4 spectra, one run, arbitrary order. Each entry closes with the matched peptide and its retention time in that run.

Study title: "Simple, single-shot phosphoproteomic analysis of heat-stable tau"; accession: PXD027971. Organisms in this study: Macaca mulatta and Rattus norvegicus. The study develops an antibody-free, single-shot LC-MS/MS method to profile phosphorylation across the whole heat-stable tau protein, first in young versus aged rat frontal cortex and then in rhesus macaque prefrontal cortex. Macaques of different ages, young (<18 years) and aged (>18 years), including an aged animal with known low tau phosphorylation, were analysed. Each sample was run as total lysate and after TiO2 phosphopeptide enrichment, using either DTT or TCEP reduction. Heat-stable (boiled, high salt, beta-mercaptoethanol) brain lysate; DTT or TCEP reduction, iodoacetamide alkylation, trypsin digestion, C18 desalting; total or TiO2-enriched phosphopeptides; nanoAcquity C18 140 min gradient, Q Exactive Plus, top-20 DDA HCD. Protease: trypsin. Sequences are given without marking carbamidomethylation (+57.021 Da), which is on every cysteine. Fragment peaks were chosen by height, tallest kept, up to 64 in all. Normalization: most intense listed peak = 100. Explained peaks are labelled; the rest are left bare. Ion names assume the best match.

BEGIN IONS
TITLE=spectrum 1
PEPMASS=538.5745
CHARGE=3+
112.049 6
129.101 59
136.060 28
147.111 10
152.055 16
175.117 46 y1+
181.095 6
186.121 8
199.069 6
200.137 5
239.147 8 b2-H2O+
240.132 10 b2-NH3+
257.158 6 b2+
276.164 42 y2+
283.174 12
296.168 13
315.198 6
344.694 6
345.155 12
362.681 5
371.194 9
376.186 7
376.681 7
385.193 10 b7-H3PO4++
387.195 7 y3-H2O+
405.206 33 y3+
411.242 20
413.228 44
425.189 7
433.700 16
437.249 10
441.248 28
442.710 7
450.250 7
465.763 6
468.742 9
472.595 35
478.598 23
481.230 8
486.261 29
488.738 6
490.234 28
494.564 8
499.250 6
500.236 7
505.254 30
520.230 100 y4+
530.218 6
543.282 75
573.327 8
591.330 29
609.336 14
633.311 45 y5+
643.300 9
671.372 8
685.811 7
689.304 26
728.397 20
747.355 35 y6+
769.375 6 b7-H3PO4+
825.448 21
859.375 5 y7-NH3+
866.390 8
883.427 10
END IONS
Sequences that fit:
1. KQKGS(ph)EENLDETR (confidence 0.90)
Elution time: 34.6 minutes

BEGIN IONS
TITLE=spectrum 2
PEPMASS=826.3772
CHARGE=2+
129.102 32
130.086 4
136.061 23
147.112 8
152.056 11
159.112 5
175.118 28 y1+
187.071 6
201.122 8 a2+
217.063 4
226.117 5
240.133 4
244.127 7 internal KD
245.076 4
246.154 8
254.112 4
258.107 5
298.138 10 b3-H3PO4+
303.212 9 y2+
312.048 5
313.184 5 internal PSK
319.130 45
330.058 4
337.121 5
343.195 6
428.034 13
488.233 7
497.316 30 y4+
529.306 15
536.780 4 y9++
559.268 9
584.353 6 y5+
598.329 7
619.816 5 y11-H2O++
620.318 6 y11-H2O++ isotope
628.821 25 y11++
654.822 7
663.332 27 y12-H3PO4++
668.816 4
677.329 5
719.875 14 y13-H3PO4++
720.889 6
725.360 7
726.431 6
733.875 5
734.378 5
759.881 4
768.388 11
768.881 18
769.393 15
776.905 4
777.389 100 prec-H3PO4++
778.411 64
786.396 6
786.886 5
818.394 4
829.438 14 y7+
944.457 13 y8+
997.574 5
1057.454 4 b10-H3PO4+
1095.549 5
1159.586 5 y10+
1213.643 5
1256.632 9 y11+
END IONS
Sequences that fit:
1. DIS(ph)PSKDNMSPPKR (confidence 0.99)
Elution time: 47.8 minutes

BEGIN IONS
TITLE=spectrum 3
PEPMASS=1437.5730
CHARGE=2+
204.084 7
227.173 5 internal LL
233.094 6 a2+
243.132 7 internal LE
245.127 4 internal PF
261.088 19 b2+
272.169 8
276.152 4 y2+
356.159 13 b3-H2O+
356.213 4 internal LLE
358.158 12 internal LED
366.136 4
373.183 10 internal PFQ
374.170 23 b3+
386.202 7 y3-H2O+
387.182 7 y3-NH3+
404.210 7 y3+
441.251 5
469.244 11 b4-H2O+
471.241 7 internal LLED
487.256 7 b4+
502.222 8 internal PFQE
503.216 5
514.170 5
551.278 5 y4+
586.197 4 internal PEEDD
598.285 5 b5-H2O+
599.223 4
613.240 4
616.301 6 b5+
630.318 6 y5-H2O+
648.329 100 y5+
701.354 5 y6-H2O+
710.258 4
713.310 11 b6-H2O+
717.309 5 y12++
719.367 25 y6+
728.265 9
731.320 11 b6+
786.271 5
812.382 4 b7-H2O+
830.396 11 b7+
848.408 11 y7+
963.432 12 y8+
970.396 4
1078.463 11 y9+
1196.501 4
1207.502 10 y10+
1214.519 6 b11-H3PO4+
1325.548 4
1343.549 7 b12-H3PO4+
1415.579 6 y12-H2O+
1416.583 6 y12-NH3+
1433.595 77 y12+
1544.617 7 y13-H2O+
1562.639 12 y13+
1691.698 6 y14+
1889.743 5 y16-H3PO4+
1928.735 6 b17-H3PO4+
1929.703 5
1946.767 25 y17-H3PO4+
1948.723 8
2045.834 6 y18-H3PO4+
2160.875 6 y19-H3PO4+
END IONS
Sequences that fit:
1. EMLLEDVGS(ph)EEEPEEDDEAPFQEK (confidence 0.99)
Elution time: 129.7 minutes

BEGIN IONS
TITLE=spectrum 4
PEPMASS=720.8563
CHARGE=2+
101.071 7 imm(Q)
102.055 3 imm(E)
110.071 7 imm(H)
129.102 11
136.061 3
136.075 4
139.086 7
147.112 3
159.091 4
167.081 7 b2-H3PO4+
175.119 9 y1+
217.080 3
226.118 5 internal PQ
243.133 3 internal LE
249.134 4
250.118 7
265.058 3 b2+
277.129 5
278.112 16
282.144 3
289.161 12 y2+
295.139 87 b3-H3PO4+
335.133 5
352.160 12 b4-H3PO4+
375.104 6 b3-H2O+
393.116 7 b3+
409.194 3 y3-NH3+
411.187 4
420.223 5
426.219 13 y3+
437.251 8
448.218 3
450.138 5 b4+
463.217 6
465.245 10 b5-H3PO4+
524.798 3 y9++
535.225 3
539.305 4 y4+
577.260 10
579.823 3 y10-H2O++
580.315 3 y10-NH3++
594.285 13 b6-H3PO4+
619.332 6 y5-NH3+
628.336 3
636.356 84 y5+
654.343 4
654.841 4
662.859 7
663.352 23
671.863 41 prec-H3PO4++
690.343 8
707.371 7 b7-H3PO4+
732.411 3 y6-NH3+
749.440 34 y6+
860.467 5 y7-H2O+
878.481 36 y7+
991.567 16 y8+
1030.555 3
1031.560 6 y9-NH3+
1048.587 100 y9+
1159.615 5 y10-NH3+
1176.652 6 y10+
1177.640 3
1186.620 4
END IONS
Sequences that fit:
1. S(ph)PQGLELPLHNR (confidence 0.99)
Elution time: 93.9 minutes